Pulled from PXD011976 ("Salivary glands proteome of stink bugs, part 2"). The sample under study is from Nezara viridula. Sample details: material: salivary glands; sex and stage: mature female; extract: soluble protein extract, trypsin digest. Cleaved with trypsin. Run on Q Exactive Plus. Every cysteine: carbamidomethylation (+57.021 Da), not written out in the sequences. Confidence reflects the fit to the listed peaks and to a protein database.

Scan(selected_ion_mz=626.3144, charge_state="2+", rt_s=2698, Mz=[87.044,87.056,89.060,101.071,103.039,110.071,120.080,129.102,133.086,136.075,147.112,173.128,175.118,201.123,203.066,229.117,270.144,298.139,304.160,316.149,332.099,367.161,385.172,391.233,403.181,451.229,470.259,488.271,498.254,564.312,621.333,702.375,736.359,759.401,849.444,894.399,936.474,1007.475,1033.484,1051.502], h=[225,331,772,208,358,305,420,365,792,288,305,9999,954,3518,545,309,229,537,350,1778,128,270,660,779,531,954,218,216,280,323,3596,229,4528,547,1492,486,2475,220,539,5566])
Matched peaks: 120.08 -> immonium F | 173.13 -> a(2) | 175.12 -> y(1) | 201.12 -> b(2) | 203.07 -> internal DS | 229.12 -> internal LD | 298.14 -> b(3)-H2O | 304.16 -> y(2) | 316.15 -> b(3) | 385.17 -> b(4)-H2O | 403.18 -> b(4) | 451.23 -> y(3) | 498.25 -> b(5)-H2O | 564.31 -> y(4) | 621.33 -> y(5) | 736.36 -> y(6) | 849.44 -> y(7) | 936.47 -> y(8) | 1033.48 -> y(9)-H2O | 1051.50 -> y(9)
Interpretation: SLDSLDGLFER
Conf.: 99%
PTMs: none
Chemical formula: C54H86N14O20
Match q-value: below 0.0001
Source protein: Neuropeptide (NEZAVI_LOCUS7537, A0A9P0H9F0)
Location: 350-360
Protein's organism: Nezara viridula
Observed mass: 1250.614 Da
Residues the ladder does not order: S1-L2